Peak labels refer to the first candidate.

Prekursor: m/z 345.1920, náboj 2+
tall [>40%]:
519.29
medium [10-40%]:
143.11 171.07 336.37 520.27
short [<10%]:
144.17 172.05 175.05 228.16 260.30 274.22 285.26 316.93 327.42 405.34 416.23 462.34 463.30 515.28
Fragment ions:
* 274.22 = y2
* 405.34 = y3
* 462.34 = y4
* 519.29 = y5
* 171.07 = b2
* 228.16 = b3
* 285.26 = b4
* 416.23 = b5
* 515.28 = b6
* 143.11 = a2
* 336.37 = precursor-H2O(2+)
* 463.30 = y4+i
* 520.27 = y5+i
Leading candidate: GLGGMVR
Chance of being right: 0.99
Close rivals: n/a
Molecular formula: C28H52N10O8S | Precursor mass error: +0.6 ppm | Share of listed intensity explained: 96% | Bonds covered: 5 of 6 | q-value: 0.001

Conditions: The study covers Bathymodiolus thermophilus and Bathymodiolus azoricus. Sample details: material: gill tissue. The peptides come from proteins digested with trypsin. Fragment m/z values are accurate only to about 0.5.